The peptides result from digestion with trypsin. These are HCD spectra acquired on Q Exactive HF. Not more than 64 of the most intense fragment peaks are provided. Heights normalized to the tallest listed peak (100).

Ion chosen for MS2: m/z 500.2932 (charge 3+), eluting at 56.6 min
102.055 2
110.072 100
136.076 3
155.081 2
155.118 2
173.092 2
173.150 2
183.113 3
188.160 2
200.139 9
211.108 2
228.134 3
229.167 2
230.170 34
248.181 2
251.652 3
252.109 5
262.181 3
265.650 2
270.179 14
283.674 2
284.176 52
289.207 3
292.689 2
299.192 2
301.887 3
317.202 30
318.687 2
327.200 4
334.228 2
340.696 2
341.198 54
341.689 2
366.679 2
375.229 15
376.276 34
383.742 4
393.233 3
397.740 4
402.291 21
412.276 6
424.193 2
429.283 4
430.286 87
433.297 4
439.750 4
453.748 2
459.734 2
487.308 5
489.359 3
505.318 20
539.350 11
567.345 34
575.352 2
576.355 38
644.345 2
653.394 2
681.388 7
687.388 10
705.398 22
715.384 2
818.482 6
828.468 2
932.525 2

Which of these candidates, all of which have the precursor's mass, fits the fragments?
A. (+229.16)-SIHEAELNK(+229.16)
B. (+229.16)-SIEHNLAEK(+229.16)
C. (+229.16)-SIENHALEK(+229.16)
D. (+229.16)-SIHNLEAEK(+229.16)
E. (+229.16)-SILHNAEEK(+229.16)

D, that is, (+229.16)-SIHNLEAEK(+229.16). For the b and y ions, the match counts are 6 for A, 5 for B, 4 for C, 13 for D and 6 for E.

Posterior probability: 99%
Explained peaks: immonium E 102.055 | immonium H 110.072 | int NL-CO 200.139 | int NL 228.134 | cleaved tag 230.170 | int HN 252.109 | b3²⁺ 284.176 | a1 289.207 | b1 317.202 | b4²⁺ 341.198 | y1 376.276 | b5²⁺ 397.740 | a2 402.291 | b2-H2O 412.276 | b2 430.286 | b6-NH3²⁺ 453.748 | y2-H2O 487.308 | y2 505.318 | a3 539.350 | b3 567.345 | y3 576.355 | a4 653.394 | b4 681.388 | y4-H2O 687.388 | y4 705.398 | y5 818.482 | y6 932.525